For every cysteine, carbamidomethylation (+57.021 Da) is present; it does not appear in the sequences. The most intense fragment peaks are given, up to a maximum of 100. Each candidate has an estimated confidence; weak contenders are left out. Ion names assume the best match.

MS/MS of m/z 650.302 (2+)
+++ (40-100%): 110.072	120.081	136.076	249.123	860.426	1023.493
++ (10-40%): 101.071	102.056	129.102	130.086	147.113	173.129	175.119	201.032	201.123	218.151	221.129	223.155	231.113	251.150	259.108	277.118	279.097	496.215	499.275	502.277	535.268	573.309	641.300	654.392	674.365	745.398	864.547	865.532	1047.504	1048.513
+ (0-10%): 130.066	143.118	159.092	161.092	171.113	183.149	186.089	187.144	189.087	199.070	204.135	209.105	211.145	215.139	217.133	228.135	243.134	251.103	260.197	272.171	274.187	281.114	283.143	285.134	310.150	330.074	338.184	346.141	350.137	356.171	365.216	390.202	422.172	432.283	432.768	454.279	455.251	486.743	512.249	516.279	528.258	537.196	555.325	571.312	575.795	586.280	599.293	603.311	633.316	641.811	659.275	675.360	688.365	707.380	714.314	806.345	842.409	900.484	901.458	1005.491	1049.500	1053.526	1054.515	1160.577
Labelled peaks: 147.113 y1 +K; 218.151 y2 +A; 365.216 y3 +F; 502.277 y4 +H; 573.309 y5 +A; 674.365 y6 +T; 745.398 y7 +A; 860.426 y8 +D; 1023.493 y9 +Y; 512.249 y9++; 277.118 b2 +EF; 129.102 y1-H2O; 130.086 y1-NH3; 201.123 y2-NH3; 842.409 y8-H2O; 259.108 b2-H2O; 422.172 b3-H2O; 537.196 b4-H2O; 102.056 a1; 249.123 a2; 641.300 precursor-H2O++; 209.105 internal AH; 251.103 internal YD-CO; 279.097 internal YD; 285.134 internal HF; 310.150 internal TAH; 350.137 internal YDA; 356.171 internal AHF; 110.072 imm H; 120.081 imm F; 136.076 imm Y
Top candidate: EFYDATAHFAK, secure
Modified residues: none
Chemical formula: C61H82N14O18
Monoisotopic mass: 1298.5932 Da
Source protein: Conserved oligomeric Golgi complex subunit 7 (COG7, P83436)
Location: 316-326
Precursor neutral mass: 1298.589 Da

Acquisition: The sample is from Homo sapiens. Acquired with HCD fragmentation.